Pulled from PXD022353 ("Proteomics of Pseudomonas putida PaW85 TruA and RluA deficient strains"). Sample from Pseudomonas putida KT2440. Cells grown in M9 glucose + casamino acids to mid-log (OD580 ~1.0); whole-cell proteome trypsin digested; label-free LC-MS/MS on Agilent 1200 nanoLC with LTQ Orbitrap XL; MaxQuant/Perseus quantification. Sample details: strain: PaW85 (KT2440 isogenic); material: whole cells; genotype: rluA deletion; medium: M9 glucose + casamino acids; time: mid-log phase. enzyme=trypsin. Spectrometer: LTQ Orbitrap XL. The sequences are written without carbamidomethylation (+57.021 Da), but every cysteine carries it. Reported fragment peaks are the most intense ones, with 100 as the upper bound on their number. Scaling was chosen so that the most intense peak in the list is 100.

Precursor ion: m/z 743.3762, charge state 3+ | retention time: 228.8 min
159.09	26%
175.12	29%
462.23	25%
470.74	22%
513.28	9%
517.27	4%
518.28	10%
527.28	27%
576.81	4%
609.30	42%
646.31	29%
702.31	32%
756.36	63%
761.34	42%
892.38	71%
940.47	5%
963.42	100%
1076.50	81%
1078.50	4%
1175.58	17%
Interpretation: QGKNPTWAGLVLAMDELNDR (90%)
Modified residues: none
Calculated monoisotopic mass: 2227.1056 Da
Precursor mass error: +0.5 ppm
Intensity explained: 83%
Protein: oligopeptidase A (prlC, Q88RN3)
Residues: 46-65
Taxon: Pseudomonas putida
Precursor neutral mass: 2227.107 Da
Stretches of unproven order: Q1-G9, L17-D19
Identified fragments:
imm. W: 159.09
y1+: 175.12
b9-NH3++: 462.23
b9++: 470.74
y4+: 517.27
b10-H2O++: 518.28
b10++: 527.28
b11++: 576.81
b6-NH3+: 609.30
y5+: 646.31
y6+: 761.34
y7+: 892.38
b9+: 940.47
y8+: 963.42
y9+: 1076.50
y10+: 1175.58